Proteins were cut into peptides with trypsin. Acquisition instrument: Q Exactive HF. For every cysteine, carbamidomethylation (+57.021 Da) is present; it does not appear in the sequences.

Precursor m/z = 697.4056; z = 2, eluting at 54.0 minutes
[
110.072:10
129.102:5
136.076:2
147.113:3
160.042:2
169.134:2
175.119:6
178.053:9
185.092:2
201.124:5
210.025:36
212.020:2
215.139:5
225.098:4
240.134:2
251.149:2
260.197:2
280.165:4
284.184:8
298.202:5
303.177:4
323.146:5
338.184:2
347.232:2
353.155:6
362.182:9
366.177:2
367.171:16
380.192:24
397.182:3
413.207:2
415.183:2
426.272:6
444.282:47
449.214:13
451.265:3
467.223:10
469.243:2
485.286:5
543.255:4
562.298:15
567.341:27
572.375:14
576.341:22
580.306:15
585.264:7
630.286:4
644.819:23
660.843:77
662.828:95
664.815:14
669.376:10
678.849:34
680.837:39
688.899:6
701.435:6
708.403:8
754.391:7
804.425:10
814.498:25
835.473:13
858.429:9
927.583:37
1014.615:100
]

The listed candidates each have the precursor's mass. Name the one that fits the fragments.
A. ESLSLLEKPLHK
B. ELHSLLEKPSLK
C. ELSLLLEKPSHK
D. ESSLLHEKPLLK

The answer is B. b and y ions that find a matching peak: 1 for A, 12 for B, 2 for C and 2 for D.

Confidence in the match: firm, 99%
Peaks accounted for: y1 147.113 | y2 260.197 | y3 347.232 | y4 444.282 | y5 572.375 | y7 814.498 | y8 927.583 | y9 1014.615 | y10²⁺ 576.341 | b3 380.192 | b4 467.223 | b5 580.306 | y1-H2O 129.102 | y4-H2O 426.272 | y10-H2O²⁺ 567.341 | b3-H2O 362.182 | b4-H2O 449.214 | b5-H2O 562.298 | b7-H2O 804.425 | a2 215.139 | internal PS 185.092 | internal SL 201.124 | internal HS 225.098 | internal LH 251.149 | internal LHS 338.184 | internal LHSL 451.265 | imm H 110.072